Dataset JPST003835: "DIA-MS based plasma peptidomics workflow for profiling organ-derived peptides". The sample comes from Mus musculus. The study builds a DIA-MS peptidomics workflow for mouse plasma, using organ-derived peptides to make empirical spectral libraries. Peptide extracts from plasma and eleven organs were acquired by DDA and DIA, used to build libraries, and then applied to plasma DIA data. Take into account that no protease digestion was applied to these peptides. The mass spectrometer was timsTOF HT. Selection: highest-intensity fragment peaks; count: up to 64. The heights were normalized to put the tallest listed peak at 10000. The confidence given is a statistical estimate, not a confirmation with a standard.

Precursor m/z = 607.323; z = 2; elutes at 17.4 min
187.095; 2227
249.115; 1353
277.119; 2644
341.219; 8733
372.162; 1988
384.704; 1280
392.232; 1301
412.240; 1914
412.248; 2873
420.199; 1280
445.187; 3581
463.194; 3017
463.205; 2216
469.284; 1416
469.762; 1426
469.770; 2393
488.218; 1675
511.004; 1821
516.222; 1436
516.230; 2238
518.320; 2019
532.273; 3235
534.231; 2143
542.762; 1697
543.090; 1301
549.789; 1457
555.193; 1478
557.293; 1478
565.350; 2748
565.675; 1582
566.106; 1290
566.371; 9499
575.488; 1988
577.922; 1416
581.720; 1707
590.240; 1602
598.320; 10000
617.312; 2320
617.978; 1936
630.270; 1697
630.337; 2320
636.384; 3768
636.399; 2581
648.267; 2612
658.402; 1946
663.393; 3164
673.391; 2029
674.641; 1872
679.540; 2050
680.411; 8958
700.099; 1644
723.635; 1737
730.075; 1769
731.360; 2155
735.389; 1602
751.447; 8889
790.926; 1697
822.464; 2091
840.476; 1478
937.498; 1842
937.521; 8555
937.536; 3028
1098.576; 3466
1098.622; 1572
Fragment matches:
| m/z | ion |
|---|---|
| 341.219 | y3 +PKP |
| 566.371 | y5 +PK |
| 680.411 | y6 +N |
| 751.447 | y7 +A |
| 937.521 | y8 +W |
| 277.119 | b2 +EF |
| 463.194 | b3 +W |
| 534.231 | b4 +A |
| 648.267 | b5 +N |
| 1098.576 | b9 |
| 549.789 | b9(2+) |
| 663.393 | y6-17 |
| 445.187 | b3-18 |
| 516.222 | b4-18 |
| 630.270 | b5-18 |
| 598.320 | prec-18(2+) |
Matches: {"EFWANPKPKP": "99%"}
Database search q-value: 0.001
Source protein: HIG1 domain family member 1A, mitochondrial (Higd1a, Q9JLR9)